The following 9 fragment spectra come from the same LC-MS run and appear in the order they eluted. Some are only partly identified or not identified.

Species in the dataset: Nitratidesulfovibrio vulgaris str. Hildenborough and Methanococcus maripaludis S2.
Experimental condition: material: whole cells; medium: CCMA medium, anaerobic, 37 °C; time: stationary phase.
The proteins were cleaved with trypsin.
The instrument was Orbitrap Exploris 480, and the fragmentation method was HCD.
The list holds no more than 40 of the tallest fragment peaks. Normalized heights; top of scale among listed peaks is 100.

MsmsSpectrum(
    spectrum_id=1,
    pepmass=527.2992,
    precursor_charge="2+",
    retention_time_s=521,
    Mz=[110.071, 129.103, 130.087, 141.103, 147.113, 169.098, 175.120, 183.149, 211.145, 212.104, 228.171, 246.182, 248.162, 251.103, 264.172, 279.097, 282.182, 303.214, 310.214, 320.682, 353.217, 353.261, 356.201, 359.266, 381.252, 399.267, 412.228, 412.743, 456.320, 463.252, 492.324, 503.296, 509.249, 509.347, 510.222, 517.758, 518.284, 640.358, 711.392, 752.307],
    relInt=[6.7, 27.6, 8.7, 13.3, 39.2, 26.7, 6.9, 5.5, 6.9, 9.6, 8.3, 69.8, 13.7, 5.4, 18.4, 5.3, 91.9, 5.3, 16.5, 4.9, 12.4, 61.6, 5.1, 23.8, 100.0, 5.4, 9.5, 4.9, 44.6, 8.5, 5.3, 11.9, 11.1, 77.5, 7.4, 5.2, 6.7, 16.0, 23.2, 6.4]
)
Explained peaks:
* 110.07 = immonium H
* 175.12 = y1
* 212.10 = b3-H2O
* 320.68 = y6 2+
* 356.20 = y7 2+
* 412.74 = y8 2+
* 503.30 = y5
* 640.36 = y6
* 711.39 = y7
Call: GTAIAHSVAAR
Confidence: highly likely, 90%
Close rivals: none

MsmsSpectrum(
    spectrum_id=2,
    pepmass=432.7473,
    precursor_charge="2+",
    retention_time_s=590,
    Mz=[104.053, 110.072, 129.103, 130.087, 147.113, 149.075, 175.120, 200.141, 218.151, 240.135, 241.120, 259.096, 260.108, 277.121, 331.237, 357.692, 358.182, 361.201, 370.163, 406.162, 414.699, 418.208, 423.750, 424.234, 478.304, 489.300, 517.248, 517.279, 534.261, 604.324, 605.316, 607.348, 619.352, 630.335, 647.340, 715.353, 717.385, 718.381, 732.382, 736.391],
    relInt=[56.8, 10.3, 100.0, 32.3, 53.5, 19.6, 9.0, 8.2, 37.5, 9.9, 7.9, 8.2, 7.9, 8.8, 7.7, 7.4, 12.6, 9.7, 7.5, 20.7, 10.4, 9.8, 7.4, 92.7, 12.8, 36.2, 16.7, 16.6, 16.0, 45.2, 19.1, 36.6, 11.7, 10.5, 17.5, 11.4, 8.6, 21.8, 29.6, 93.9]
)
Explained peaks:
* 129.10 = y1-H2O
* 130.09 = y1-NH3
* 147.11 = y1
* 200.14 = y2-H2O
* 218.15 = y2
* 240.14 = b2-H2O
* 241.12 = b2-NH3
* 259.10 = int. EE
* 277.12 = int. EF
* 331.24 = y3
* 370.16 = b3-NH3
* 406.16 = int. EEF
* 424.23 = p-NH3 2+
* 478.30 = y4
* 534.26 = b4
* 607.35 = y5
* 619.35 = a5
* 647.34 = b5
* 718.38 = b6
* 736.39 = y6
Call: KEEFIAK
Confidence: almost certain, 99%
Close rivals: none

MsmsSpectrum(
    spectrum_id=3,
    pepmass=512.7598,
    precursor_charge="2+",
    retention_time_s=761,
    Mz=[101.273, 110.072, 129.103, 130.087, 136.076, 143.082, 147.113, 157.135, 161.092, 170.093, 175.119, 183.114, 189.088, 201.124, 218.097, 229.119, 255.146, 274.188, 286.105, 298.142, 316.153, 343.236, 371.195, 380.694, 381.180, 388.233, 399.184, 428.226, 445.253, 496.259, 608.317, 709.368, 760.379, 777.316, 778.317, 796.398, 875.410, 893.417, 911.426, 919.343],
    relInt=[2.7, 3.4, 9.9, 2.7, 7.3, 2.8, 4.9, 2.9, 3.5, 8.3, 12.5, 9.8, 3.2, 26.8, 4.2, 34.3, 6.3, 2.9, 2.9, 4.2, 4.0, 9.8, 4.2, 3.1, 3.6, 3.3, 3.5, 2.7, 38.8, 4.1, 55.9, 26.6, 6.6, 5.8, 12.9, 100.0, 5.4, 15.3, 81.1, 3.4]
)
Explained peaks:
* 136.08 = immonium Y
* 161.09 = int. ST-CO
* 175.12 = y1
* 189.09 = int. ST
* 201.12 = a2
* 229.12 = b2
* 274.19 = y2
* 298.14 = b3-H2O
* 316.15 = b3
* 388.23 = y3
* 428.23 = y4-NH3
* 445.25 = y4
* 608.32 = y5
* 709.37 = y6
* 796.40 = y7
* 893.42 = y8-H2O
* 911.43 = y8
Call: IDSTYGNVR
Confidence: almost certain, 99%
Close rivals: none

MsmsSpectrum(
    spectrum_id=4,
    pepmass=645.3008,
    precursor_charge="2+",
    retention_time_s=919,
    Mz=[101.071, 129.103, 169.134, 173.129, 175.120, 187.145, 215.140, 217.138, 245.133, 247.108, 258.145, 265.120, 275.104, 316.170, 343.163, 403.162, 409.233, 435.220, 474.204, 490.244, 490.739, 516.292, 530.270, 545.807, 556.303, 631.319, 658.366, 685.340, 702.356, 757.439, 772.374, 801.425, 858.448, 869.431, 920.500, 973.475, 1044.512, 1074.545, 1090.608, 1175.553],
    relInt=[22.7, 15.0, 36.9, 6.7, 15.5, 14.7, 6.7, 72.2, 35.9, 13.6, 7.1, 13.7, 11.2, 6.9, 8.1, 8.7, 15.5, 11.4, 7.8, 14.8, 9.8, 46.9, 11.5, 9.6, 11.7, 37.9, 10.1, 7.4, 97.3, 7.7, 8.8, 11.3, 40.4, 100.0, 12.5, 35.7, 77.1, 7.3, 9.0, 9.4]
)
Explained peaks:
* 101.07 = immonium Q
* 175.12 = y1
* 265.12 = a2
* 275.10 = b2-H2O
* 403.16 = b3-H2O
* 409.23 = y3
* 435.22 = y7 2+
* 490.24 = y8-H2O 2+
* 490.74 = y8-NH3 2+
* 556.30 = y4
* 685.34 = y5
* 772.37 = y6
* 869.43 = y7
Call: EYQPSEFPHR
Confidence: almost certain, 99%
Close rivals: none

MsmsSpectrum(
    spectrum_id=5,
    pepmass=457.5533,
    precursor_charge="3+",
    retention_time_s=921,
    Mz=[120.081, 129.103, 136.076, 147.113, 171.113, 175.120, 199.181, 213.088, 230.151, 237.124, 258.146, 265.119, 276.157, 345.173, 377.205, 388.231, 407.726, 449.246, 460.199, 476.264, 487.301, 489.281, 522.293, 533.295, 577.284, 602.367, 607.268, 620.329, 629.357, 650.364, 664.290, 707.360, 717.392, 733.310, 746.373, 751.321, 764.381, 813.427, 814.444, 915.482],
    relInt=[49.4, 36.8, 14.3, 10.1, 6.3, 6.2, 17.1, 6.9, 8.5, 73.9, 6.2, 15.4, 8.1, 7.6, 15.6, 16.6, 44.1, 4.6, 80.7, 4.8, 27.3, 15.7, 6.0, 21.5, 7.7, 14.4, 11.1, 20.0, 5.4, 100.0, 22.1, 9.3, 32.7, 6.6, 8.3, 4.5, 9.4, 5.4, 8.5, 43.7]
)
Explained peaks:
* 120.08 = immonium F
* 129.10 = y1-H2O
* 147.11 = y1
* 258.15 = y2-H2O
* 276.16 = y2
* 345.17 = b3
* 377.21 = y3
* 460.20 = b4
* 533.30 = y5
* 607.27 = b5
* 620.33 = y6
* 664.29 = b6
* 707.36 = y7
* 733.31 = b7-H2O
* 746.37 = y8-H2O
* 751.32 = b7
* 764.38 = y8
Call: RGMDFGSSGVTEK
Confidence: almost certain, 99%
Close rivals: none
Further peaks fit a co-eluting peptide: TPDLSQVR (2+, m/z 458.25): y1 175.12, y4 489.28, y5 602.37, y6 717.39, y7 814.44

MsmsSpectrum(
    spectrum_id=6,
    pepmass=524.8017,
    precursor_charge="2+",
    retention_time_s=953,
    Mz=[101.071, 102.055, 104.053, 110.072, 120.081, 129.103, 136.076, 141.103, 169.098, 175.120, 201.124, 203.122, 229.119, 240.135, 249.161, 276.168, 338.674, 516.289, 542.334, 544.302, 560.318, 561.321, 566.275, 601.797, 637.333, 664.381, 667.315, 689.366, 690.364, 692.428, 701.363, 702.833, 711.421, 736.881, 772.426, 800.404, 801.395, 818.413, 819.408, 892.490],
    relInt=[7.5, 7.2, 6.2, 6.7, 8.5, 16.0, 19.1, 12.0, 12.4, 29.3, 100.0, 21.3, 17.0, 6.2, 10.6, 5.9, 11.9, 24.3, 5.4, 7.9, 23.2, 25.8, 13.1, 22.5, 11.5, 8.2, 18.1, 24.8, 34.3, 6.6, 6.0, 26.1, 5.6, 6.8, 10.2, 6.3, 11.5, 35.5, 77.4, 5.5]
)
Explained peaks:
* 136.08 = immonium Y
* 175.12 = y1
* 516.29 = p-NH3 2+
* 664.38 = y5
* 711.42 = b6
* 892.49 = y7
Call: RLDNVIYR
Confidence: highly likely, 90%
Close rivals: none

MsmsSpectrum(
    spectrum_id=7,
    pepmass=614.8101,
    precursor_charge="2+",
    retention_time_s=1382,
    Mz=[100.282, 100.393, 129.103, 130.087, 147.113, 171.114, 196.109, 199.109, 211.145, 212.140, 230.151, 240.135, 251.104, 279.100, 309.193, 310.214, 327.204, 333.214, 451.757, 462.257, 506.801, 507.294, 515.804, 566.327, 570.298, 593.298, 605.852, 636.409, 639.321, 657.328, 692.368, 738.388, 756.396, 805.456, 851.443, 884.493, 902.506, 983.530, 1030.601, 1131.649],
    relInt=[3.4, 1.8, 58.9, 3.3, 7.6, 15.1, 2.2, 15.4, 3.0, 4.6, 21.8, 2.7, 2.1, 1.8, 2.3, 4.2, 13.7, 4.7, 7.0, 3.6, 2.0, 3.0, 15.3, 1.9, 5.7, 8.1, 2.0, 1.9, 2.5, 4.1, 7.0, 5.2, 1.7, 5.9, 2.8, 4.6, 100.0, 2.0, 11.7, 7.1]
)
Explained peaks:
* 251.10 = a2
* 279.10 = b2
* 851.44 = y8
Call: DYVAAAQAYTR
Confidence: about even, 60%
Close rivals: none

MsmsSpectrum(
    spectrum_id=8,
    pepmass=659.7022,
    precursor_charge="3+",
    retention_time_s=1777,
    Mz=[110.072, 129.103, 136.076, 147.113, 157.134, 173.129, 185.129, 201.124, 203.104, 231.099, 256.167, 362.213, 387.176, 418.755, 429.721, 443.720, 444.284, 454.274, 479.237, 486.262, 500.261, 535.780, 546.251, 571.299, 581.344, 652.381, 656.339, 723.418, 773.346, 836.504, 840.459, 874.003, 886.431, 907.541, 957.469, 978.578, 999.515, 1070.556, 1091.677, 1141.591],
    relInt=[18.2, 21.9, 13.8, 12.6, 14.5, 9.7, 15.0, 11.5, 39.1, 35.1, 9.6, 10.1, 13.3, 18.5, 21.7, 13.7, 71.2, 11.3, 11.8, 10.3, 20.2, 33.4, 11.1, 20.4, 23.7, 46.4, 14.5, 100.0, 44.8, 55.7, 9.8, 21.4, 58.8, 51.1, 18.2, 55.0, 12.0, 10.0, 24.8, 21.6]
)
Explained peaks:
* 110.07 = immonium H
* 129.10 = y1-H2O
* 147.11 = y1
* 157.13 = int. AI-CO
* 173.13 = int. SL-CO
* 185.13 = int. AI
* 201.12 = int. SL
* 203.10 = a2
* 231.10 = b2
* 256.17 = int. LAA
* 362.21 = y7 2+
* 387.18 = b8 2+
* 418.76 = y8 2+
* 443.72 = b9 2+
* 444.28 = y4
* 454.27 = y9 2+
* 500.26 = b10 2+
* 535.78 = b11 2+
* 571.30 = b12 2+
* 581.34 = y5
* 652.38 = y6
* 723.42 = y7
* 773.35 = b8
* 836.50 = y8
* 874.00 = y18 2+
* 886.43 = b9
* 907.54 = y9
* 978.58 = y10
* 999.52 = b10
* 1070.56 = b11
* 1141.59 = b12
Call: TEGDGKNAILAALAAHPSLK
Confidence: almost certain, 99%
Close rivals: none

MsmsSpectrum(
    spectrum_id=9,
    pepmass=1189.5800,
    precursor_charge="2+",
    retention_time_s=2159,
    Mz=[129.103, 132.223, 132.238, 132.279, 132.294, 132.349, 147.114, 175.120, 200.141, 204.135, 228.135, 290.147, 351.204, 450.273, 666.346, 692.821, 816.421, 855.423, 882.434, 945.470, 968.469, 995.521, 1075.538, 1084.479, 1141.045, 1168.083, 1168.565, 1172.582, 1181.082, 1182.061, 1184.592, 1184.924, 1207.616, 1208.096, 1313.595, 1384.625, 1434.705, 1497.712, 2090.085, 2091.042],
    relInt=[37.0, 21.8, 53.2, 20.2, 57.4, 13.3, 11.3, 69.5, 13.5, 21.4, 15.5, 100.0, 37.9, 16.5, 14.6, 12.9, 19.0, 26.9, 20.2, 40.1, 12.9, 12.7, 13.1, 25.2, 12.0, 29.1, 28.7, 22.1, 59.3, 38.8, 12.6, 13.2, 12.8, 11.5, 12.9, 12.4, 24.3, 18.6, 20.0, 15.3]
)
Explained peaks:
* 175.12 = y1
* 290.15 = y2
* 816.42 = y8
* 945.47 = y9
* 1181.08 = p-NH3 2+
Call: AASITPEFMTRLDEAGIAVDDR
Confidence: about even, 60%
Close rivals: none